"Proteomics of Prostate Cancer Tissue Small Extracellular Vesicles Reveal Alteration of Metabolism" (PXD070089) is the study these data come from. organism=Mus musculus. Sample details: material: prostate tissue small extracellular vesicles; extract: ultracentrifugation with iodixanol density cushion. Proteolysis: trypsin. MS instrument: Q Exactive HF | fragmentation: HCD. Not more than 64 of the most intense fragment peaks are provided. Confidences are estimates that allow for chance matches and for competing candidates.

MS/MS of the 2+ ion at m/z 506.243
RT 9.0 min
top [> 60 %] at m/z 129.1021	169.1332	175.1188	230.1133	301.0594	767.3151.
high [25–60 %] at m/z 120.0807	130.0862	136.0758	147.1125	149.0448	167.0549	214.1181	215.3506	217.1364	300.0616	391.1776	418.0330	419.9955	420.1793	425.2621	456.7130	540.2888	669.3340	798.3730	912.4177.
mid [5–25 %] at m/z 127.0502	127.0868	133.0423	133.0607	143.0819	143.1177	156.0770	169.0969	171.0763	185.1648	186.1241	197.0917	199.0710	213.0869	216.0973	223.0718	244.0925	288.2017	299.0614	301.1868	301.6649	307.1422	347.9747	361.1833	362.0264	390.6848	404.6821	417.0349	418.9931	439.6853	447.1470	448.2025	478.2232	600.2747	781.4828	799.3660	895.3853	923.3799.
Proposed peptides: {"VNEEDHLR": "90%"}
Calculated monoisotopic mass: 1010.4781 Da; Matched intensity: 28%; Backbone bonds with an ion: 7 of 7; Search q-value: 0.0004; Taxon: Mus musculus; Measured neutral mass: 1010.471 Da; Peptide ends: one end was not made by the enzyme; Order not fixed by the main ion series: none
Explained peaks: 175.1188 -> y1, 186.1241 -> a2, 197.0917 -> b2-NH3, 214.1181 -> b2, 288.2017 -> y2, 390.6848 -> y6-H2O(2+), 391.1776 -> y6-NH3(2+), 425.2621 -> y3, 448.2025 -> y7-NH3(2+), 456.7130 -> y7(2+), 540.2888 -> y4, 669.3340 -> y5, 798.3730 -> y6, 895.3853 -> y7-NH3, 912.4177 -> y7